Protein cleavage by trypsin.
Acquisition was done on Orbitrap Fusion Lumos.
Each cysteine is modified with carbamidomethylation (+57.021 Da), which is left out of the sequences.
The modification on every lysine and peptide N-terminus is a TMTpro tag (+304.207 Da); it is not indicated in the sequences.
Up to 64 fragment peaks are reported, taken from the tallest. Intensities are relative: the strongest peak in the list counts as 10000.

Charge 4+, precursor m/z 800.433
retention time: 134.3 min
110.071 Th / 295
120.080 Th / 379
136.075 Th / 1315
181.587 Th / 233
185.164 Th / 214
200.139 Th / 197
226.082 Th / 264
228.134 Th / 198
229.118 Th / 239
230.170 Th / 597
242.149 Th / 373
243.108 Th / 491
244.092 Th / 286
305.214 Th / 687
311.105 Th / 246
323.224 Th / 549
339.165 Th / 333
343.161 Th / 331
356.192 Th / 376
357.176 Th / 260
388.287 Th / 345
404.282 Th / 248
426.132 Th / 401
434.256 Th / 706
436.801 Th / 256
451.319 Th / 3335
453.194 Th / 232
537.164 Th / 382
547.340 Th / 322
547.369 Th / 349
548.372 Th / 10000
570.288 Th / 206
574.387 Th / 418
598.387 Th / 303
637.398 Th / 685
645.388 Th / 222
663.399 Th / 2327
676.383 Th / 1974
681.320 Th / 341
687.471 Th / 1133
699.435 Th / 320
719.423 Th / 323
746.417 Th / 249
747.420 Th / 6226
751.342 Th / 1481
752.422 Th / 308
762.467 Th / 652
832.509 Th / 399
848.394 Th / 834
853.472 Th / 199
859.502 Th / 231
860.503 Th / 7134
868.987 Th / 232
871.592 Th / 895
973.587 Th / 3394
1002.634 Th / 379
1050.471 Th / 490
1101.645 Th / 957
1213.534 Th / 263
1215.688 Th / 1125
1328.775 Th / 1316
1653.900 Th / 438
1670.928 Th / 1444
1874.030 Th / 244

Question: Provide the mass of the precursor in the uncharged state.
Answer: 3197.703 Da; that is (m/z − 1.00728) times 4.

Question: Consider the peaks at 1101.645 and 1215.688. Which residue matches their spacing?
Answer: Subtraction gives 114.043, which matches the residue mass of asparagine (N) (114.043).

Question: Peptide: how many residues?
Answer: A total of 22 residues.

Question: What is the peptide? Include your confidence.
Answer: ELEALIQNLENVVEDYM[+15.9949]LVDPK
P(correct): 0.99

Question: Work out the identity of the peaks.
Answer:
136.075 imm(Y)
200.139 NL-CO internal
226.082 EN-H2O internal
228.134 NL internal
229.118 VE internal
242.149 IQ internal
243.108 QN internal
244.092 EN internal
305.214 tag ion
311.105 YM[+15.9949] internal
339.165 NLE-H2O internal
343.161 ENV internal
356.192 IQN internal
357.176 NLE internal
426.132 DYM[+15.9949] internal
434.256 b1
451.319 y1
547.340 b2
548.372 y2
645.388 y3-H2O
663.399 y3
676.383 b3
719.423 a4
747.420 b4
762.467 y4
832.509 a5
860.503 b5
973.587 b6
1101.645 b7
1215.688 b8
1328.775 b9
1653.900 b12-NH3
1670.928 b12
Likely interfering peptide: VLGILAMIDEGETDWK (3+), giving b3 574.387, y2 637.398, b4 687.471, y3 752.422, y4 853.472, b6 871.592, b7 1002.634